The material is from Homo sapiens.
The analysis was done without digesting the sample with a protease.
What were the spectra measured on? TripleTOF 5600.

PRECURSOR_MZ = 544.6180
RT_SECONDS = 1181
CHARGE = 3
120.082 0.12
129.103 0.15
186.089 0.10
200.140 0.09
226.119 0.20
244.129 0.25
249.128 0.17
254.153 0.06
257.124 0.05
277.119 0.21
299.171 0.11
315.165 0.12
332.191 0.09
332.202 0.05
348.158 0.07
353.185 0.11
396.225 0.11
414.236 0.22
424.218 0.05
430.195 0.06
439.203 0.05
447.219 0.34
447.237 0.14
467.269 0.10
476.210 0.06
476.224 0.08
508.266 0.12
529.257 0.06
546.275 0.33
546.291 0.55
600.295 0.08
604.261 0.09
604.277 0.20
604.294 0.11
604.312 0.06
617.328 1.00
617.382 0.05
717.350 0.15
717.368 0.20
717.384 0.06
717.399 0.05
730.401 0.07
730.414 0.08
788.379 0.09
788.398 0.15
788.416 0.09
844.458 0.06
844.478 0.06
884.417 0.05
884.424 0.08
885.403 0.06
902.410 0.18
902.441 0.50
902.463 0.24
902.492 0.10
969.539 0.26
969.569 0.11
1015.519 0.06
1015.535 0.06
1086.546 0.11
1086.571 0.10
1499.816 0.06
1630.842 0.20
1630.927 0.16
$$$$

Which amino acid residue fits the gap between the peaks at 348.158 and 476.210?
The step is 128.052; glutamine (Q) has residue mass 128.059 and matches it.

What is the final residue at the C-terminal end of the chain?
N, asparagine.

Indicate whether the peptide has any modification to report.
No, none.

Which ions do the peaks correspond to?
120.082 is imm F, 186.089 is y2-H2O, 200.140 is int. KA, 244.129 is int. DK, 249.128 is a2, 257.124 is int. AQG, 277.119 is b2, 299.171 is int. LAN, 315.165 is y3-NH3, 332.191 is y3, 348.158 is b3, 414.236 is int. AVDK, 430.195 is y4-NH3, 447.219 is y4, 476.210 is b4, 529.257 is y5-NH3, 546.291 is y5, 600.295 is y6-NH3, 604.277 is b6, 617.328 is y6, 717.350 is b7, 730.414 is y7, 788.398 is b8, 844.458 is y8, 884.424 is b9-H2O, 885.403 is b9-NH3, 902.441 is b9, 1015.519 is b10, 1086.546 is b11

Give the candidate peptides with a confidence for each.
FEAQGALANIAVDKAN
Reliability: 99%

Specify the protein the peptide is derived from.
HLA class II histocompatibility antigen, DR alpha chain (HLA-DRA, P01903), residues 79 to 94.

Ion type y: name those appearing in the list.
y3, y4, y5, y6, y7 and y8.